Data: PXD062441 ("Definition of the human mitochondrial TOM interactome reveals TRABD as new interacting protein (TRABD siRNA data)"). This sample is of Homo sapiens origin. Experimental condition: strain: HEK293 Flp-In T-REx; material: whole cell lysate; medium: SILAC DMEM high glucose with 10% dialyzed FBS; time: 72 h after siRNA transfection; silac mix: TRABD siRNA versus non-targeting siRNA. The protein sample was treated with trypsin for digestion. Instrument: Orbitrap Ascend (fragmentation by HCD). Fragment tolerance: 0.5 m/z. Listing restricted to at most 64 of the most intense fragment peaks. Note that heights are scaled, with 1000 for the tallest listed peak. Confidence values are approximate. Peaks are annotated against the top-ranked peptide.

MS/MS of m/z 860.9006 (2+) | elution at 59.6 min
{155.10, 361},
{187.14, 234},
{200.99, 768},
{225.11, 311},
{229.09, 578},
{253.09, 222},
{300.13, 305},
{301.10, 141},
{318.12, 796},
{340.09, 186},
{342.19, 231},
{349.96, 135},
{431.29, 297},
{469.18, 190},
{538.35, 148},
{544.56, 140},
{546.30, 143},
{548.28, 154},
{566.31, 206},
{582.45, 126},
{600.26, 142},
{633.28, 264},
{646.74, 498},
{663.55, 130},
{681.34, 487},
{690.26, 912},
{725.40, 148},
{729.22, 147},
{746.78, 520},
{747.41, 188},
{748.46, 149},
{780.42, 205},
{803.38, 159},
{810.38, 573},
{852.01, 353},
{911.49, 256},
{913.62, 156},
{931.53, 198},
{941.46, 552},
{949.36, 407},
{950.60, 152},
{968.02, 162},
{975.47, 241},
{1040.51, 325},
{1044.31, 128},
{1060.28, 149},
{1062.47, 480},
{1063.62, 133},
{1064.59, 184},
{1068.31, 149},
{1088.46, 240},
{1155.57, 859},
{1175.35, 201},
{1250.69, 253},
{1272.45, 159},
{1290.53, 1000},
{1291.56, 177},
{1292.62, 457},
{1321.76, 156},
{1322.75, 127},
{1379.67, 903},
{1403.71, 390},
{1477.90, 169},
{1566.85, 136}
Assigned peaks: 155.10 [y1+ +K[+8.0142]], 318.12 [y2+ +Y], 431.29 [y3+ +I], 546.30 [y4+ +D], 633.28 [y5+ +S], 780.42 [y6+ +F], 911.49 [y7+ +M], 1040.51 [y8+ +E], 1155.57 [y9+ +D], 1292.62 [y10+ +H], 646.74 [y10++], 1379.67 [y11+ +S], 690.26 [y11++], 746.78 [y12++ +I], 803.38 [y13++ +L], 229.09 [b2+ +DL], 342.19 [b3+ +I], 566.31 [b5+ +SH], 681.34 [b6+ +D], 810.38 [b7+ +E], 941.46 [b8+ +M], 1088.46 [b9+ +F], 1290.53 [b11+ +SD], 1403.71 [b12+ +I], 300.13 [y2-H2O+], 548.28 [b5-H2O+], 1272.45 [b11-H2O+], 538.35 [a5+], 852.01 [p-H2O++], 1291.56 [b11+ 13C]
Putative peptide: DLISHDEMFSDIYK[+8.0142] [confident, 99%]
Calculated monoisotopic mass: 1719.7905 Da
Mass error: -2.3 ppm
Bonds covered: 13 of 13
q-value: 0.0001
Neutral mass: 1719.787 Da